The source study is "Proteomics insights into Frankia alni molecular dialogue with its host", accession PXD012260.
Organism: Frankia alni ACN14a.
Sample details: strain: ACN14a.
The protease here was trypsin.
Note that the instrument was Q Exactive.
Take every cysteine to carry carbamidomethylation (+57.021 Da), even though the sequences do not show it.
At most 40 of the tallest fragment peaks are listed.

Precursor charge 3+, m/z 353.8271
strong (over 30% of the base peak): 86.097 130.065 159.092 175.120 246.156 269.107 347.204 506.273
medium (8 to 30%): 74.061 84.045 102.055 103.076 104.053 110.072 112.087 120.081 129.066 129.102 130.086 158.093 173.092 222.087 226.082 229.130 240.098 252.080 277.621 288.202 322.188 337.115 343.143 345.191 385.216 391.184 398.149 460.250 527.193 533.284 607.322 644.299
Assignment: MHEEWTAR
Confidence: 0.99
Mods: none; Elemental formula: C45H66N14O14S; Intensity explained: 54%; Cleavages seen: 6 of 7; Protein match: Integral membrane export protein (FRAAL1424, Q0RQU1); Organism: Frankia alni
Fragment assignments: 74.061 -> imm T, 84.045 -> imm E-H2O, 102.055 -> imm E, 104.053 -> imm M, 110.072 -> imm H, 112.087 -> imm R-NH3, 158.093 -> y1-NH3, 159.092 -> imm W, 173.092 -> int(TA), 175.120 -> y1, 229.130 -> y2-NH3, 246.156 -> y2, 269.107 -> b2, 347.204 -> y3, 398.149 -> b3, 527.193 -> b4, 533.284 -> y4